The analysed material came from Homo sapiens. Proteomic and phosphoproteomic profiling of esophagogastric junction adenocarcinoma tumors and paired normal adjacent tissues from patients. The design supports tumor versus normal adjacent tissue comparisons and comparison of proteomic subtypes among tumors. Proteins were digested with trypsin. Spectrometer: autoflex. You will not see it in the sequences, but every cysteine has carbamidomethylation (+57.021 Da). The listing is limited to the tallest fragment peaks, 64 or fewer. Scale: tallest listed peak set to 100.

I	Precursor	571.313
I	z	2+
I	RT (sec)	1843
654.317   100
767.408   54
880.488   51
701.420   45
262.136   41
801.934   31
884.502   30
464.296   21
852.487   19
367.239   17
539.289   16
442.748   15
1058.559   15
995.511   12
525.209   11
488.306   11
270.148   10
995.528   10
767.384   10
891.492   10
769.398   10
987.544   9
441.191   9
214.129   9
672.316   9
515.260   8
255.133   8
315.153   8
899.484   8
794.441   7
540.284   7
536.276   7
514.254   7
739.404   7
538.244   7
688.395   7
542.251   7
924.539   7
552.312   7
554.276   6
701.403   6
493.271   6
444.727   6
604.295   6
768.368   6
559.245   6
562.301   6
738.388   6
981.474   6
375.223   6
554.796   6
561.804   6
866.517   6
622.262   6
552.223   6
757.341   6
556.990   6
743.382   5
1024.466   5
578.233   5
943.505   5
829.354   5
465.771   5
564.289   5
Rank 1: GRPLDDIIDK [secure]
Bonds covered: 6 of 9
Taxon: Homo sapiens
Ion assignments: 214.129 is b2, 262.136 is y2, 270.148 is b5++, 375.223 is y3, 488.306 is y4, 539.289 is b5, 554.276 is int PLDDI, 562.301 is parent-H2O++, 654.317 is b6, 739.404 is a7, 767.408 is b7, 852.487 is a8, 880.488 is b8, 995.511 is b9